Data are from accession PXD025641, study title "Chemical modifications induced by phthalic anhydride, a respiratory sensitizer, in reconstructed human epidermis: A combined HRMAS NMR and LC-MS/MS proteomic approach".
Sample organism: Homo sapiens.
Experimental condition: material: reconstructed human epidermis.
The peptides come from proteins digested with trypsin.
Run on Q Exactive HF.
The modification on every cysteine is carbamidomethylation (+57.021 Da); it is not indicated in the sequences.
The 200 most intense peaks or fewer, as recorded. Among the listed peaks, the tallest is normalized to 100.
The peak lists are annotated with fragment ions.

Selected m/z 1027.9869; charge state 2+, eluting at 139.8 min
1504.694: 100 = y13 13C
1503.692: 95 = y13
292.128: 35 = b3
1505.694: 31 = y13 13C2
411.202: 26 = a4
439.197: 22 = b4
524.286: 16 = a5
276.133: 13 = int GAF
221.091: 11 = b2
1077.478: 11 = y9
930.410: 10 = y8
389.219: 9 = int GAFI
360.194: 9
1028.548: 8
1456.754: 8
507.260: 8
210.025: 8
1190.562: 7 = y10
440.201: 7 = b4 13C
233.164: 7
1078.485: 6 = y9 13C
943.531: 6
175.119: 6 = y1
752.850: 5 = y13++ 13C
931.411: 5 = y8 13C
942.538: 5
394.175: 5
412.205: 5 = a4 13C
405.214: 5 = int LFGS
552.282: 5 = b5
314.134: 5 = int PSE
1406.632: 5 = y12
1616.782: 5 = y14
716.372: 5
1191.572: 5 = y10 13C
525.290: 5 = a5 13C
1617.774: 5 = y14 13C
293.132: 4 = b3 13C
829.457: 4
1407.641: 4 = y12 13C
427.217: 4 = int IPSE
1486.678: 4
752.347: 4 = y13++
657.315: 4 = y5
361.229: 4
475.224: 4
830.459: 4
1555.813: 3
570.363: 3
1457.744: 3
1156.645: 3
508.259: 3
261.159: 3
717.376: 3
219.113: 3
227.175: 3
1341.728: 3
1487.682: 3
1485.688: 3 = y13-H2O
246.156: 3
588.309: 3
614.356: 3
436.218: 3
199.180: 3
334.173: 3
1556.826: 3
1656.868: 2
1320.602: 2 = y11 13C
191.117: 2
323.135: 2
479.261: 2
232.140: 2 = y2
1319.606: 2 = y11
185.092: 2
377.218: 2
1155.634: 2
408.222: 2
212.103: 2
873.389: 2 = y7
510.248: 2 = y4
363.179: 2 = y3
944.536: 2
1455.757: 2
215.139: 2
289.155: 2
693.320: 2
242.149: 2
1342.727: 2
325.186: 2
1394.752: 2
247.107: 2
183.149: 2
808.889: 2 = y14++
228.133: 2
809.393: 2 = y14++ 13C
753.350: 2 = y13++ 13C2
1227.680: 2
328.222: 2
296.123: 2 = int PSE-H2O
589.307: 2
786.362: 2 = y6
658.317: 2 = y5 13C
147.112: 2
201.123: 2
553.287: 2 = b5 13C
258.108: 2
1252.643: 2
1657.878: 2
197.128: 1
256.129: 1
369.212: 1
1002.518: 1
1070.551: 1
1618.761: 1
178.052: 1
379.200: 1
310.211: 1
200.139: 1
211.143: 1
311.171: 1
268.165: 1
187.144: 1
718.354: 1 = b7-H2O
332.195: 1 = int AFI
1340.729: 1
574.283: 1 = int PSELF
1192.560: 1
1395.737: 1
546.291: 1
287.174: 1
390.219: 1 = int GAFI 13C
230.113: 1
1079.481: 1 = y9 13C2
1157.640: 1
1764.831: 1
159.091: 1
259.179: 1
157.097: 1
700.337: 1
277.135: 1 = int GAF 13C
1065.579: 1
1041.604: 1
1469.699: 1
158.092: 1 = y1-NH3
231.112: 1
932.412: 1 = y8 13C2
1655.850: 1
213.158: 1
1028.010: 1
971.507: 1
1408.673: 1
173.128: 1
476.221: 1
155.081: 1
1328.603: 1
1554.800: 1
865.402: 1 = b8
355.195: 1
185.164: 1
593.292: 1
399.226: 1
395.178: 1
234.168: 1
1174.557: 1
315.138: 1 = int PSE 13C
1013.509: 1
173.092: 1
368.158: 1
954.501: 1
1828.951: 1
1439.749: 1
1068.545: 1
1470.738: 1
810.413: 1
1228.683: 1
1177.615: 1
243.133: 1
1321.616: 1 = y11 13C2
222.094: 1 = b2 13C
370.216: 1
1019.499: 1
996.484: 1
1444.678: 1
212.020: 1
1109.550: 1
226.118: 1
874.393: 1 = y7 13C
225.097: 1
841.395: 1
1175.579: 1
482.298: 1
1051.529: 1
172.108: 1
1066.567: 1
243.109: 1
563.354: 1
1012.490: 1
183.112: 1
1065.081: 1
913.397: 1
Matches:
#1 YGAFIPSELFGSEFFMGR (very strong)
Mods: none; Calculated mass: 2053.9608 Da; Precursor mass error: -0.7 ppm; Bond coverage: 16 of 17; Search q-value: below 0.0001; Protein: Cytosolic phospholipase A2 epsilon (PLA2G4E, Q3MJ16); Protein's organism: Homo sapiens; Order taken from the database: Y1-G2